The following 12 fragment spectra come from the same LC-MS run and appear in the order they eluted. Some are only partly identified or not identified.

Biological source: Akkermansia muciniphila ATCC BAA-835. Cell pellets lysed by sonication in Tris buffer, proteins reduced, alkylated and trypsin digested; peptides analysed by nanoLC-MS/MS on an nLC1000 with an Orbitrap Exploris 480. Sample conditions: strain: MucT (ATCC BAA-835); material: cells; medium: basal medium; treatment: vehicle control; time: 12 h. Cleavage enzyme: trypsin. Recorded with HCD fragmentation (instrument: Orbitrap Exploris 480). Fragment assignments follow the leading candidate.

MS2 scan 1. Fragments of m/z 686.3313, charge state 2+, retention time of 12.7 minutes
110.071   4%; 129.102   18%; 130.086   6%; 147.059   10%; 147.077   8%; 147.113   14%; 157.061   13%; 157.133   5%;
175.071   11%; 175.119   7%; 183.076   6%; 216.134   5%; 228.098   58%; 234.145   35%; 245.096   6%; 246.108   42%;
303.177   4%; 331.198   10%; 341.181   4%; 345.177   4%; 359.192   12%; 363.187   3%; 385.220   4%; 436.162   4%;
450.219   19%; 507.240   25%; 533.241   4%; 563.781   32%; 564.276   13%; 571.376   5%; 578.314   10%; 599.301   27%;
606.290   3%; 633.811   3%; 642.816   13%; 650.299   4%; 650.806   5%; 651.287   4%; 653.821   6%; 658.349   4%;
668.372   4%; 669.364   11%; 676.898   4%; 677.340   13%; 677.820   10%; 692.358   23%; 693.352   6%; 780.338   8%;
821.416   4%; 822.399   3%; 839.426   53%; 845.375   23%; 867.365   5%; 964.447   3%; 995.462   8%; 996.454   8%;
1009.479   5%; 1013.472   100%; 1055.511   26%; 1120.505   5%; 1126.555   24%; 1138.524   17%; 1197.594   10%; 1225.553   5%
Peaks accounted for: no ion series assigned
ID: no reliable match
Precursor neutral mass: 1370.648 Da

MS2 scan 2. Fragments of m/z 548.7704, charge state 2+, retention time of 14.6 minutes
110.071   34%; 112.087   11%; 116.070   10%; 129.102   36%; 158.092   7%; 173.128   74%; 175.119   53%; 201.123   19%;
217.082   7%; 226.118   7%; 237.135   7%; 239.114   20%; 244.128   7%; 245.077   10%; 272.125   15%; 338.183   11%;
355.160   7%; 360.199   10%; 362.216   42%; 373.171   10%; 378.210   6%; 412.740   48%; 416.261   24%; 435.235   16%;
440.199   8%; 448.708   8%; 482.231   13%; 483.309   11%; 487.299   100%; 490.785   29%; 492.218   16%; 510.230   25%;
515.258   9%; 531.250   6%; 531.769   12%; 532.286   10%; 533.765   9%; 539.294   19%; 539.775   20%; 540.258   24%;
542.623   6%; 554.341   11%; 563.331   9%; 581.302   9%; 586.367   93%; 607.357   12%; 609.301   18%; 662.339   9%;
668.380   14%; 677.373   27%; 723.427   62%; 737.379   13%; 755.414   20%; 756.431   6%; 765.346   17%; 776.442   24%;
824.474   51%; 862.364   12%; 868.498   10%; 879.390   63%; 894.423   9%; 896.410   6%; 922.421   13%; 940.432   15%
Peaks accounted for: no ion series assigned
ID: no confident match
Precursor neutral mass: 1095.526 Da
Several fragments fit a peptide of similar m/z: DGVTHVAGLAR [z=2] - y1 175.119, b3 272.125, b4 373.171, y4 416.261, y5 487.299, b5 510.230, y6 586.367, b6 609.301, y7 723.427, y8 824.474

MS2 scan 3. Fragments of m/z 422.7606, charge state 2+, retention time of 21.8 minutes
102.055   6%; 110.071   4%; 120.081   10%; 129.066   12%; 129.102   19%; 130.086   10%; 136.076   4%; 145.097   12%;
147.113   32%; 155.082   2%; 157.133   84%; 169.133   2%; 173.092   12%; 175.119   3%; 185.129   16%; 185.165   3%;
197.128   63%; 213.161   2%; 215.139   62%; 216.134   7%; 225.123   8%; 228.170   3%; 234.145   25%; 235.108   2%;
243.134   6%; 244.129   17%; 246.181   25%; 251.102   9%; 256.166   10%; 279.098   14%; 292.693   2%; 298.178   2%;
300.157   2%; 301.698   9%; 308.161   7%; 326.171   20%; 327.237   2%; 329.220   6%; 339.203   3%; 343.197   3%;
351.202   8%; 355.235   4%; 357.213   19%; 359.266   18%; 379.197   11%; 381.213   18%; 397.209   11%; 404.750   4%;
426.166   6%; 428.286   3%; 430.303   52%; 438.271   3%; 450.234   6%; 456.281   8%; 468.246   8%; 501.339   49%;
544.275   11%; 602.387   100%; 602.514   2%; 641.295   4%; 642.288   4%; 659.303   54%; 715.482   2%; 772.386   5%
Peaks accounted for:
- 147.113: y1 +K
- 430.303: y4 +LLG
- 501.339: y5 +A
- 602.387: y6 +T
- 301.698: y6(2+)
- 243.134: b2 +IE
- 129.102: y1-H2O
- 130.086: y1-NH3
- 292.693: y6-H2O(2+)
- 357.213: y7-H2O(2+)
- 225.123: b2-H2O
- 326.171: b3-H2O
- 397.209: b4-H2O
- 215.139: a2
- 145.097: int TA-CO
- 155.082: int TA-H2O
- 173.092: int TA
- 355.235: int ALLG
- 102.055: Imm-E
ID: IETALLGK - toss-up; EITQLLK - long shot
Precursor neutral mass: 843.507 Da
Probably mixed in: AIDYFSK [z=2] - b2 185.129, y2 234.145, b3 300.157, y3 381.213, y4 544.275, y5 659.303, y6 772.386

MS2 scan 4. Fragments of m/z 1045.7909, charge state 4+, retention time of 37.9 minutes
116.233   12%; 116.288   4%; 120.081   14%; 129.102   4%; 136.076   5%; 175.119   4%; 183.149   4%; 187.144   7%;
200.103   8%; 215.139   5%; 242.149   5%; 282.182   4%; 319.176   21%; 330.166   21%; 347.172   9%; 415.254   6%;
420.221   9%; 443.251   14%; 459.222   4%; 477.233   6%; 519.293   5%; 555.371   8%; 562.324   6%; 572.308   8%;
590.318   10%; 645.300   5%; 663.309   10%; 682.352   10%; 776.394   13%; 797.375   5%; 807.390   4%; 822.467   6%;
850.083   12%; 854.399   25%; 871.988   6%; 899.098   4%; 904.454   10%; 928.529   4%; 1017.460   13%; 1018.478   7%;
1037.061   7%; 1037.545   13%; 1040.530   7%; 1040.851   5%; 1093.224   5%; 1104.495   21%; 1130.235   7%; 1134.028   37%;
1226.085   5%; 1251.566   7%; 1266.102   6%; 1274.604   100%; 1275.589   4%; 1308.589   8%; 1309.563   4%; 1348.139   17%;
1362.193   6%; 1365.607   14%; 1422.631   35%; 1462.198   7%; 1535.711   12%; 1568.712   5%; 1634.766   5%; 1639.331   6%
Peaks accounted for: no ion series assigned
ID: no reliable match
Precursor neutral mass: 4179.134 Da

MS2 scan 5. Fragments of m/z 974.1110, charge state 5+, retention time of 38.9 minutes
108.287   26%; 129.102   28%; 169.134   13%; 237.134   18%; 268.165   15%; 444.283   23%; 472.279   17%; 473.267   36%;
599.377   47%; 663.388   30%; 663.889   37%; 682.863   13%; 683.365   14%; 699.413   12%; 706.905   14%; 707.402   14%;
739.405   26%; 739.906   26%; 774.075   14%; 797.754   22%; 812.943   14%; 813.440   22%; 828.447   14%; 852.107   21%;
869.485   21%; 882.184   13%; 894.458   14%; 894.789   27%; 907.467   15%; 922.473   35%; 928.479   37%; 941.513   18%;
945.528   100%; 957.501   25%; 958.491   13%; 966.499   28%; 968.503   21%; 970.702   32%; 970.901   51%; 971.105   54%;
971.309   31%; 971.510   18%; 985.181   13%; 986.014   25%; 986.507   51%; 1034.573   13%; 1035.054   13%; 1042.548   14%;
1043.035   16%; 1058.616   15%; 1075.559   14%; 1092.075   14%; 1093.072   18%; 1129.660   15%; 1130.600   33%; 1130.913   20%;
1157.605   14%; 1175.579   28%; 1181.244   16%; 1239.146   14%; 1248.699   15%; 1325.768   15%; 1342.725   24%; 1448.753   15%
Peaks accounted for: no ion series assigned
ID: unassigned
Precursor neutral mass: 4865.519 Da

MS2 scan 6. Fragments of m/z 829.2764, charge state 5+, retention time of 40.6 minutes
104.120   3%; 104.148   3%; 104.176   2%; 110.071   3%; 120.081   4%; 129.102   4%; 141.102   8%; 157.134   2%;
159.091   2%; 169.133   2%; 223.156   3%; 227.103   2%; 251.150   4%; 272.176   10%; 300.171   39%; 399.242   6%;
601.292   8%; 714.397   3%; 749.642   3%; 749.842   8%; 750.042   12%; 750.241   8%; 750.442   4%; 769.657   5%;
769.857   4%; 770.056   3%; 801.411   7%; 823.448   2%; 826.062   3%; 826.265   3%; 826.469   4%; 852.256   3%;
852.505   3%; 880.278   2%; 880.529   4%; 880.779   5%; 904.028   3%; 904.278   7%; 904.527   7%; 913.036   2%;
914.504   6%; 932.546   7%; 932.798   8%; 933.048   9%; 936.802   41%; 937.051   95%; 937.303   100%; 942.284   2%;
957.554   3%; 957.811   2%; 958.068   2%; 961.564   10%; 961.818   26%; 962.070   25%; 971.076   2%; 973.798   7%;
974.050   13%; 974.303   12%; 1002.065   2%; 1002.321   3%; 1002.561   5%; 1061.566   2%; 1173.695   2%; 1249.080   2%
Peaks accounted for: no ion series assigned
ID: no confident match
Precursor neutral mass: 4141.346 Da

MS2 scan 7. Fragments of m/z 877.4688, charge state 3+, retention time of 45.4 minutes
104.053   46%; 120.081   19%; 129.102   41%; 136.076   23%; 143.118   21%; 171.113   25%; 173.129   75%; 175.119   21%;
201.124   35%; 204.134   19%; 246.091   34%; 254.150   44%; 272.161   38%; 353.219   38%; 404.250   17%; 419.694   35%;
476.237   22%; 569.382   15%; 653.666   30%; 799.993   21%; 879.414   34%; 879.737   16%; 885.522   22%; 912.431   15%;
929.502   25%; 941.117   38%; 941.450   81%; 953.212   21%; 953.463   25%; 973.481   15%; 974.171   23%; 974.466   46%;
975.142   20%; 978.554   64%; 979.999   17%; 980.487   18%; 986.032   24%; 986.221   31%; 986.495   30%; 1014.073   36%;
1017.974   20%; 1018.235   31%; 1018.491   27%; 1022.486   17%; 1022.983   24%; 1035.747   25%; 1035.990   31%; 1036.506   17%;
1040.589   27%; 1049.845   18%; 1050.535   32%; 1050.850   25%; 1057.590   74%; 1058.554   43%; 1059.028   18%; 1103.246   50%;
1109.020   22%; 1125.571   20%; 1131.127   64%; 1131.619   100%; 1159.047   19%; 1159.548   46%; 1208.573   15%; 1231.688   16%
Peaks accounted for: no ion series assigned
ID: none found
Precursor neutral mass: 2629.385 Da

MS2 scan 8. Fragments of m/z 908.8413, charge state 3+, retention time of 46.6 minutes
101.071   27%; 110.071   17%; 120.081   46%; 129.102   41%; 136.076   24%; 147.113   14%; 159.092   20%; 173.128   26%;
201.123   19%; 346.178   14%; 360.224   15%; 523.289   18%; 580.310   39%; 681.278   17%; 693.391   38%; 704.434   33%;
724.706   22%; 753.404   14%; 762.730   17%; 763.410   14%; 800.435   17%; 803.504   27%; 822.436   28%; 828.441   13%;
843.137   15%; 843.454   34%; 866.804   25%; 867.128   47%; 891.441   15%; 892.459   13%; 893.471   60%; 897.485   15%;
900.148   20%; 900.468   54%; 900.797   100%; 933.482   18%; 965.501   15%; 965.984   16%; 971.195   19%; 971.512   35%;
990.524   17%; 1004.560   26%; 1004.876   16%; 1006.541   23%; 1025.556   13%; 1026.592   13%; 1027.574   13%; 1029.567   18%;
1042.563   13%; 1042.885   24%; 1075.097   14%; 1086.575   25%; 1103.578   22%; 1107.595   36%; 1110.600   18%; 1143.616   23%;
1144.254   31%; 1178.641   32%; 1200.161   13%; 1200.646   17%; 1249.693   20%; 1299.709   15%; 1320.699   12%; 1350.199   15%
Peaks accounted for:
- 147.113: y1 +K
- 360.224: y3 +NV
- 523.289: y4 +Y
- 580.310: y5 +G
- 693.391: y6 +L
- 822.436: y7 +E
- 893.471: y8 +A
- 1006.541: y9 +L
- 1107.595: y10 +T
- 1178.641: y11 +A
- 1249.693: y12 +A
- 1320.699: y13 +A
- 704.434: b6
- 803.504: b7 +V
- 129.102: y1-H2O
- 800.435: b18-NH3(2+)
- 136.076: Imm-Y
ID: KYTVLVVGSGLAGASAAATLAELGYNVK selected as M+1 - very likely
Monoisotopic mass: 2722.4905 Da | Bonds covered: 14 of 27 | Precursor neutral mass: 2723.502 Da (M+1 peak) | Order not shown by the fragments: K1-V6, G8-S15, N26-V27

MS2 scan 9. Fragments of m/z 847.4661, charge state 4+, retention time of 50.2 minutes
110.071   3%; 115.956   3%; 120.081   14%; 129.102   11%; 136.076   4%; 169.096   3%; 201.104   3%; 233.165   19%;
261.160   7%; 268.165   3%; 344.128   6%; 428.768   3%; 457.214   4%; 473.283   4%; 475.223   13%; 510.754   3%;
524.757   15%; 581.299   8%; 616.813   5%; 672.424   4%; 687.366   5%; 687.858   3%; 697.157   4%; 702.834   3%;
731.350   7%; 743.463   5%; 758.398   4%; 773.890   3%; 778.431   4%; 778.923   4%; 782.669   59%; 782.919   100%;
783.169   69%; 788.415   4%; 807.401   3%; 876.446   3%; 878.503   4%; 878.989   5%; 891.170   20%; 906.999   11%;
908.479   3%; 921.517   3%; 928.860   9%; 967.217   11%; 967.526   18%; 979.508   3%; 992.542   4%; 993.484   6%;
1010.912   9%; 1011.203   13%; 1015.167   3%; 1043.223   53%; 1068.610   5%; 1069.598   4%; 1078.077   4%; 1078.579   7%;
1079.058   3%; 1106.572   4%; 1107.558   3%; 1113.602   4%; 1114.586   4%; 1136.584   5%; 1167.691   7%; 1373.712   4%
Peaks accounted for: no ion series assigned
ID: no peptide assigned
Precursor neutral mass: 3385.835 Da

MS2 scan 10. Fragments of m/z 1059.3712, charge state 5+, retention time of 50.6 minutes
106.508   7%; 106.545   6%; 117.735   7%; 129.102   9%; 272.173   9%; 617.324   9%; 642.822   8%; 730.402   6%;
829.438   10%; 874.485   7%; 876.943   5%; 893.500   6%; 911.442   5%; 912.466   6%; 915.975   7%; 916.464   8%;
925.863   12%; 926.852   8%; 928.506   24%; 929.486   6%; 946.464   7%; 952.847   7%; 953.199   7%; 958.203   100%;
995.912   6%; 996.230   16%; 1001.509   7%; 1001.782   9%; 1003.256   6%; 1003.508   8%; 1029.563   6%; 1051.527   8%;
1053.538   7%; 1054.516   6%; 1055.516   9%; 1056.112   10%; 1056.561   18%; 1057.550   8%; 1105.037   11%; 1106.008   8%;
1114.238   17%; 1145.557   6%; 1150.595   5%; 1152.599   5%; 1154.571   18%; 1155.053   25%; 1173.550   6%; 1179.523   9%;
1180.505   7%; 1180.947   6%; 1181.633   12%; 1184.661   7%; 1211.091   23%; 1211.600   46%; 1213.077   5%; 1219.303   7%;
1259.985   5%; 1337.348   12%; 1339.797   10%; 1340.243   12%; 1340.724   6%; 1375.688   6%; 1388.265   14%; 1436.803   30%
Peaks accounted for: no ion series assigned
ID: unidentified
Precursor neutral mass: 5291.820 Da

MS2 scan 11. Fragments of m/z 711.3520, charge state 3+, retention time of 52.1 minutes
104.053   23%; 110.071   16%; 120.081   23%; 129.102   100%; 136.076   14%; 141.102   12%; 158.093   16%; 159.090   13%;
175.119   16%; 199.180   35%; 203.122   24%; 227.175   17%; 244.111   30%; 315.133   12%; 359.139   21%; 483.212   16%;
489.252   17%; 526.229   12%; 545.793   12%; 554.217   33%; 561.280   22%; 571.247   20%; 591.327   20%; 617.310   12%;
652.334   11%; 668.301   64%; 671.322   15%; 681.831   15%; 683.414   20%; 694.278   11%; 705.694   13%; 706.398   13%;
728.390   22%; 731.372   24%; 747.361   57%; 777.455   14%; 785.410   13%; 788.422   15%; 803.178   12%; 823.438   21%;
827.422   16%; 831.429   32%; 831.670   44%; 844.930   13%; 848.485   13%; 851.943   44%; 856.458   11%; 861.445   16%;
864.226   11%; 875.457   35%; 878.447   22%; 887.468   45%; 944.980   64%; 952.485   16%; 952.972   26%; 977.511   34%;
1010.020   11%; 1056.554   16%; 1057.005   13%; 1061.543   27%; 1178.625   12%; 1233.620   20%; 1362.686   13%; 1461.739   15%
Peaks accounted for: no ion series assigned
ID: none found
Precursor neutral mass: 2131.034 Da

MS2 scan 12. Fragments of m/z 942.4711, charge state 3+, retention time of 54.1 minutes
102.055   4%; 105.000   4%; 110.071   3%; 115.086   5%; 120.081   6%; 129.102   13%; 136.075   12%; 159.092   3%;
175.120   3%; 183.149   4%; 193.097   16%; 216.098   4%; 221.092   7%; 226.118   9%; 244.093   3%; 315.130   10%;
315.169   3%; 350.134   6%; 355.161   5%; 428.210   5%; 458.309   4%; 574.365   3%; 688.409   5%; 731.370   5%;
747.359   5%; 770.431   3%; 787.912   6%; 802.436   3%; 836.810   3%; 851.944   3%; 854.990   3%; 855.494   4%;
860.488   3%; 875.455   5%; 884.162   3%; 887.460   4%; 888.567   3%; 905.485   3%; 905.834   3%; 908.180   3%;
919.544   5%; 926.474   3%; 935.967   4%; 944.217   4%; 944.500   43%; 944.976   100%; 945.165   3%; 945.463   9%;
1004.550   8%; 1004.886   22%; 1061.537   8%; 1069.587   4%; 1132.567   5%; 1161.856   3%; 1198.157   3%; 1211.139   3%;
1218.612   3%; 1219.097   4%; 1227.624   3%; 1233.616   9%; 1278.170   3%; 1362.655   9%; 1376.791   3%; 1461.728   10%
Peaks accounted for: no ion series assigned
ID: no confident match
Precursor neutral mass: 2824.391 Da